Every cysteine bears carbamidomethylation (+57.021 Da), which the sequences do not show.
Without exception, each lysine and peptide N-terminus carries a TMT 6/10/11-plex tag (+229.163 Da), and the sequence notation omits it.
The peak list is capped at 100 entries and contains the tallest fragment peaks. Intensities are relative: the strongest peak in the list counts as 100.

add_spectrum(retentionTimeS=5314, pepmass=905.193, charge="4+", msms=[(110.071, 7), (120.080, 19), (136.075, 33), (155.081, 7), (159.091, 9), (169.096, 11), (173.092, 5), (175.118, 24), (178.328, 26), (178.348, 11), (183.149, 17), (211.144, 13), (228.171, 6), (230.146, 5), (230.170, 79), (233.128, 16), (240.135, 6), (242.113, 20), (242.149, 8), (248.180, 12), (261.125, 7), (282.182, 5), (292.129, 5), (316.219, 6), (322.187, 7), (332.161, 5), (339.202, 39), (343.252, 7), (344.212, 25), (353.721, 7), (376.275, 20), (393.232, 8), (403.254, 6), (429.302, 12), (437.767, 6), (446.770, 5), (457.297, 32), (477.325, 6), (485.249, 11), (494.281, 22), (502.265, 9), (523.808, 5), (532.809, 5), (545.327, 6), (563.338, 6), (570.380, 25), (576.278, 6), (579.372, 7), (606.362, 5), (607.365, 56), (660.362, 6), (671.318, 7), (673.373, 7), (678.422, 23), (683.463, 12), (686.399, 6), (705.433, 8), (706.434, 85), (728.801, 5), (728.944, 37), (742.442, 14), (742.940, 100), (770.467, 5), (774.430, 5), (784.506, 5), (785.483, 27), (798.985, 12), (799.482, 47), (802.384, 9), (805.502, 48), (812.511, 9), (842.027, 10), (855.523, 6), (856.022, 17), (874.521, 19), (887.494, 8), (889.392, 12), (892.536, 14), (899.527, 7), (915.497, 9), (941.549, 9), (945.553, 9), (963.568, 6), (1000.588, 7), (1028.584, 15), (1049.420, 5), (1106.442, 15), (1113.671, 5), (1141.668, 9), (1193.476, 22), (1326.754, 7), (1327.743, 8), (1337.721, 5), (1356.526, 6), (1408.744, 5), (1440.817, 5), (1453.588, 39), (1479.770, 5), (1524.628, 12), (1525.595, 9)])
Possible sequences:
#1 YTIVVSATASDAAPLQYLAPYSGCSMGEYFR (0.99)
Theoretical neutral mass: 3616.7421 Da | Order not shown by the fragments: T8-D11, P14-L18, S25-M26, G27-E28
Peak labels: 120.08 -> imm. F, 136.08 -> imm. Y, 175.12 -> y(1), 230.17 -> intact tag, 240.14 -> int. AAP, 282.18 -> int. APL, 322.19 -> y(2), 332.16 -> int. APY, 339.20 -> int. PLQ, 393.23 -> b(1), 485.25 -> y(3), 494.28 -> b(2), 502.27 -> int. PLQY, 579.37 -> a(3), 607.37 -> b(3), 671.32 -> y(5), 706.43 -> b(4), 805.50 -> b(5), 874.52 -> b(6)-H2O, 889.39 -> y(7), 892.54 -> b(6), 945.55 -> b(7)-H2O, 963.57 -> b(7), 1049.42 -> y(8), 1106.44 -> y(9), 1193.48 -> y(10), 1337.72 -> b(11), 1356.53 -> y(11), 1408.74 -> b(12), 1453.59 -> y(12), 1479.77 -> b(13), 1524.63 -> y(13)

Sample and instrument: Biological source: Homo sapiens. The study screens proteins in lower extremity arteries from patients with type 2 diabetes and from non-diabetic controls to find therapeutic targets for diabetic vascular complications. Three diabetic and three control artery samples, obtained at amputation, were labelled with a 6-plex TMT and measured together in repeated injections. Peptides were generated by digestion with trypsin. Note that the data were acquired on TripleTOF 5600 with HCD fragmentation.